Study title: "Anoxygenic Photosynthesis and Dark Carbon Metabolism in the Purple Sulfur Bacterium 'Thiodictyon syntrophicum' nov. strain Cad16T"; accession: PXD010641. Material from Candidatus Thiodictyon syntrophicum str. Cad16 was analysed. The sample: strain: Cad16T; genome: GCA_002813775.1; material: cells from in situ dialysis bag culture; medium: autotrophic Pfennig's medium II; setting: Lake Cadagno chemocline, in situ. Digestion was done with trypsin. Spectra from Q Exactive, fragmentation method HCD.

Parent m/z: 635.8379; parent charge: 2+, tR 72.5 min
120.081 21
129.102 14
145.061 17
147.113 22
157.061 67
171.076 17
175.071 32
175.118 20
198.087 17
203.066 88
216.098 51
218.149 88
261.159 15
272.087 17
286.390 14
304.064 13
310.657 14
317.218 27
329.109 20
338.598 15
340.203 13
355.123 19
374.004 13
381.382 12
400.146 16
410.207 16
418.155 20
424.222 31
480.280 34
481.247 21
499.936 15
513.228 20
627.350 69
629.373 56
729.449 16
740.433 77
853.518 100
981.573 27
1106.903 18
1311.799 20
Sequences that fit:
1) SDSGALLFYVAK (prob. 0.99)
Elemental formula: C59H91N13O18 | Precursor error: +0.6 ppm | Bonds covered: 9 of 11 | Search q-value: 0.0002 | Protein: Putative nitrogen fixation protein NifT (THSYN_08870, A0A2K8U7L0) | Location: 9-20 | Observed mass: 1269.661 Da
Fragment annotation:
120.081,imm F
129.102,y1-H2O
145.061,int(SG)
147.113,y1
175.071,a2
198.087,int(SGA-H2O)
203.066,b2
216.098,int(SGA)
218.149,y2
261.159,int(LF)
272.087,b3-H2O
317.218,y3
329.109,b4-H2O
400.146,b5-H2O
410.207,int(FYV)
418.155,b5
424.222,int(LFY)
480.280,y4
481.247,int(FYVA)
513.228,b6-H2O
627.350,y5
740.433,y6
853.518,y7
981.573,y9